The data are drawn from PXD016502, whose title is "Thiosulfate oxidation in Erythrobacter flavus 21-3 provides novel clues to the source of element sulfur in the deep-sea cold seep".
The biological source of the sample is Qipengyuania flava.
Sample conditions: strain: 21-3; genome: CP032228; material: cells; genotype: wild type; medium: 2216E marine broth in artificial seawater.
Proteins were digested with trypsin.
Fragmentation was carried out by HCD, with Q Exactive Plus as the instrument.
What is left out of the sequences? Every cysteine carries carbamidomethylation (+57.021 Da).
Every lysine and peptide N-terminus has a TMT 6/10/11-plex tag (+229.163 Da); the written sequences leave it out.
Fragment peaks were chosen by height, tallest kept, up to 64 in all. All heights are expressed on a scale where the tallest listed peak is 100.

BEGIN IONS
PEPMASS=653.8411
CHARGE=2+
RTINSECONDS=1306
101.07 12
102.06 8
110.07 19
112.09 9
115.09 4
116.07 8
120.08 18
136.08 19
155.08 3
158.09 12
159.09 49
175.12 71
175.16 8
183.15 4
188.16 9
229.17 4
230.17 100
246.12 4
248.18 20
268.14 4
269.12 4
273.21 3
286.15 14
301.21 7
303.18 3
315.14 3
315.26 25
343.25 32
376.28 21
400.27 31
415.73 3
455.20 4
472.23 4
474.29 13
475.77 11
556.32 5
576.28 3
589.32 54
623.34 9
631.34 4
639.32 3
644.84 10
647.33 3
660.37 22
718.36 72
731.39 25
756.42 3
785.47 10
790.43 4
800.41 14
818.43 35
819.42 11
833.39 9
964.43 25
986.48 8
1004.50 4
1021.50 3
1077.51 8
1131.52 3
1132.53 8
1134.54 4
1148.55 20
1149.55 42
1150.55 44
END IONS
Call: LMDAASWQR
Confidence: 99%
Cleavages seen: 8 of 8; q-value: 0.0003
Assigned peaks:
| m/z | ion |
|---|---|
| 230.17 | cleaved tag |
| 718.36 | y6 |
| 175.12 | y1 |
| 589.32 | b3 |
| 159.09 | imm. W |
| 818.43 | b6 |
| 343.25 | b1 |
| 731.39 | b5 |
| 315.26 | a1 |
| 964.43 | y8 |
| 286.15 | y2-NH3 |
| 800.41 | b6-H2O |
| 474.29 | b2 |
| 101.07 | imm. Q |
| 158.09 | y1-NH3 |
| 644.84 | parent-H2O 2+ |
| 112.09 | imm. R-NH3 |
| 833.39 | y7 |
| 472.23 | y3-NH3 |
| 1004.50 | b7 |
| 790.43 | a6 |
| 576.28 | y4 |
| 647.33 | y5 |
| 303.18 | y2 |
| 315.14 | WQ internal |